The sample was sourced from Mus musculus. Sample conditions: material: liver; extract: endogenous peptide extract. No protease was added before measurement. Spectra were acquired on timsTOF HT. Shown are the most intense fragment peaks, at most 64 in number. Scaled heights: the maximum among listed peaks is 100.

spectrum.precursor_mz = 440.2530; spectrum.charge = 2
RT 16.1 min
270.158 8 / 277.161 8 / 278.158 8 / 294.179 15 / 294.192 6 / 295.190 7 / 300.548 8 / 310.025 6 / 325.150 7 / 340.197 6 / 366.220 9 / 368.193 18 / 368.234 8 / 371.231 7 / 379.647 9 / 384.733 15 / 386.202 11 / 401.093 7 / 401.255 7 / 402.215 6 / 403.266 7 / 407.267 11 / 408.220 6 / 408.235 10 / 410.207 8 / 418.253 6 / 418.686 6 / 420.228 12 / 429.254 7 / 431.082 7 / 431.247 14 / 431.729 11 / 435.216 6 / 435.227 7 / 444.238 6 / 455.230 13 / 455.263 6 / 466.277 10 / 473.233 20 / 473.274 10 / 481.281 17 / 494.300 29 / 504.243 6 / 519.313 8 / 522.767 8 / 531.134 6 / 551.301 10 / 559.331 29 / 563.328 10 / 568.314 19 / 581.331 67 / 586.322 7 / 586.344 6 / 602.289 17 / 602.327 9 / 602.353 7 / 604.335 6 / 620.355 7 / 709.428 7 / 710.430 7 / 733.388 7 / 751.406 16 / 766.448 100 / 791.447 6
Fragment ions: 294.18 y2 | 407.27 y3 | 494.30 y4 | 581.33 y5 | 709.43 y6 | 766.45 y7 | 386.20 b4 | 473.23 b5 | 586.32 b6 | 733.39 b7 | 563.33 y5-H2O | 368.19 b4-H2O | 455.23 b5-H2O | 568.31 b6-H2O | 431.25 parent-H2O^2 | 435.23 SSLF internal
Suggested sequence: [+42.0106]-AGKSSLFK - 0.99
PTMs: acetylation on the N-terminus
Formula: C40H66N10O12
Share of listed intensity explained: 46%